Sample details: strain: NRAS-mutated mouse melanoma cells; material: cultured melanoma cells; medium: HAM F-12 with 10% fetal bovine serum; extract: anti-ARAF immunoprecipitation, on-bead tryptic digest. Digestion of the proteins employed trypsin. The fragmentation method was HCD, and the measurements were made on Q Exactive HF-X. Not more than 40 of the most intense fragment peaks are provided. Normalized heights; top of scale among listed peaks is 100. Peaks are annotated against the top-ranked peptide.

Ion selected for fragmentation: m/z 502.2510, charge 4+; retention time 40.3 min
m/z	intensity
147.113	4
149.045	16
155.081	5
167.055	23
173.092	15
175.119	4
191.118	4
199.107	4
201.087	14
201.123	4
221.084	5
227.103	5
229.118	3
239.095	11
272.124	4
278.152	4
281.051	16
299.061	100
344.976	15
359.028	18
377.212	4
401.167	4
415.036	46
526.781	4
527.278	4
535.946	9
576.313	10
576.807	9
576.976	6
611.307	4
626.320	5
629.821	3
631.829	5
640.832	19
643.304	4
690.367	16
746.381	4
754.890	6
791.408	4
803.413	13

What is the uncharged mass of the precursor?
In daltons, 2004.975, from (m/z − 1.00728) × 4.

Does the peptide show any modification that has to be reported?
Nope.

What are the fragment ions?
147.11 -> y1 +K | 526.78 -> y8^2+ | 576.31 -> y9^2+ +V | 640.83 -> y10^2+ +E | 690.37 -> y11^2+ +V | 754.89 -> y12^2+ +E | 803.41 -> y13^2+ +P | 535.95 -> y13^3+ | 201.09 -> b2 +AE | 272.12 -> b3 +A | 401.17 -> b4 +E | 631.83 -> y10-H2O^2+ | 746.38 -> y12-NH3^2+ | 173.09 -> a2 | 527.28 -> y8^2+ isotope

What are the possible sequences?
AEAEPEVEVEVYRRDSK [firm, 99%]

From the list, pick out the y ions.
y1, y8, y9, y10, y11, y12 and y13.

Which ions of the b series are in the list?
b2, b3 and b4.

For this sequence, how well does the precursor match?
Using the theoretical m/z of 502.2511, one obtains an error of -0.2 ppm.